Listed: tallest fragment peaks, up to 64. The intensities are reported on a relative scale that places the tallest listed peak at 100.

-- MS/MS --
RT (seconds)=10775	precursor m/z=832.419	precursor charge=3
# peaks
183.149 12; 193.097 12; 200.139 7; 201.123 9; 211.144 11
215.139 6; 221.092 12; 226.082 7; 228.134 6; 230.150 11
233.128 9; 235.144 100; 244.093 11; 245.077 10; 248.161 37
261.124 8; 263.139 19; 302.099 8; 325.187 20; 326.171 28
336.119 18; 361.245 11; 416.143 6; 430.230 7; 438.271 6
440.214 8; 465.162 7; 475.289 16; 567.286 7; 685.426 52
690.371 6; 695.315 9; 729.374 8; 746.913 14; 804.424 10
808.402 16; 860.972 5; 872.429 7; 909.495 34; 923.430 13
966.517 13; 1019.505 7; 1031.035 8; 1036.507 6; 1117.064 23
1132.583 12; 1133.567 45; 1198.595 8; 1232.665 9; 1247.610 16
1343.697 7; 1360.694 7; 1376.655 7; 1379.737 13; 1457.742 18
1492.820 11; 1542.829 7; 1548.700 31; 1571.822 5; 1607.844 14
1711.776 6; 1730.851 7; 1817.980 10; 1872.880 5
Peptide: VYGDENPLDIFFREDPINITK
Probability: 99%
Alternatives: n/a
Share of listed intensity explained: 69%; Protein: arsenite-transporting ATPase (CT0980, Q8KDR5); Protein's organism: Chlorobaculum tepidum; Precursor neutral mass: 2494.235 Da; Stretches of unproven order: G3-D4, F12-D15, P16-I17, T20-K21
Matched peaks:
  183.149 internal PL-CO
  193.097 internal YG-CO
  200.139 internal IN-CO
  211.144 internal PL
  215.139 internal IT
  221.092 internal YG
  226.082 internal EN-H2O
  228.134 internal IN
  230.150 y2-H2O
  235.144 a2
  244.093 internal EN
  245.077 internal DE
  248.161 y2
  263.139 b2
  302.099 internal GDE
  325.187 internal NPL
  326.171 internal PLD
  336.119 internal YGD
  361.245 y3
  416.143 internal GDEN
  438.271 internal PINI
  440.214 internal NPLD
  465.162 internal YGDE
  475.289 y4
  685.426 y6
  690.371 y11^2+
  746.913 y12^2+
  804.424 y13^2+
  860.972 y14^2+
  909.495 y15^2+
  966.517 y16^2+
  1031.035 y17^2+
  1117.064 y19^2+
  1198.595 y20^2+
  1232.665 y10
  1379.737 y11
  1492.820 y12
  1607.844 y13
  1817.980 y15

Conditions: In terms of species, the sample is from Chlorobaculum tepidum TLS. Digestion of the proteins employed trypsin. Fragmented using HCD.